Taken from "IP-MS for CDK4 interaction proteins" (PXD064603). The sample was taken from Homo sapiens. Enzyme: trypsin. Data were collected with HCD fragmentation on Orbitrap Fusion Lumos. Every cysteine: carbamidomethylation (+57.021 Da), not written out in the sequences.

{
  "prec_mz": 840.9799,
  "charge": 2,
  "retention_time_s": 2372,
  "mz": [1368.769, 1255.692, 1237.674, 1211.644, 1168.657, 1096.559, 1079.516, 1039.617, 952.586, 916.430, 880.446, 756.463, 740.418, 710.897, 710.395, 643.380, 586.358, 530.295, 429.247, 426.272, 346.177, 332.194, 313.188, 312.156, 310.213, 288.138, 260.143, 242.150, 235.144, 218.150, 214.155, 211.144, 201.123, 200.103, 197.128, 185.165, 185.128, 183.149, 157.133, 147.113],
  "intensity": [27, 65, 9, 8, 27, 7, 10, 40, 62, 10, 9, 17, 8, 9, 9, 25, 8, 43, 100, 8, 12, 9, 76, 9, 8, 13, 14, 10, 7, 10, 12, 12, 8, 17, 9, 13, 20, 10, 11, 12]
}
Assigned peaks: y(1) = 147.113 | y(2) = 218.150 | y(3) = 332.194 | y(4) = 429.247 | y(5) = 530.295 | y(6) = 643.380 | y(7) = 756.463 | y(9) = 952.586 | y(10) = 1039.617 | y(11) = 1168.657 | y(12) = 1255.692 | y(13) = 1368.769 | b(2) = 185.128 | b(3) = 313.188 | b(4) = 426.272 | y(2)-NH3 = 201.123 | y(12)-H2O = 1237.674 | a(2) = 157.133 | int. PV = 197.128 | int. AQ = 200.103 | int. QL-CO = 214.155 | int. QL = 242.150 | int. PVI = 310.213
Putative peptide: IAQLSESPVILTPNAK
Confidence in the match: 99%
Mods: none | Calculated mass: 1679.9458 Da | Error: -0.3 ppm | Explained intensity: 79% | Cleavages seen: 13 of 15 | Source protein: Rho GTPase-activating protein 11A (ARHGAP11A, Q6P4F7) | Position in protein: 312-327 | Taxon: Homo sapiens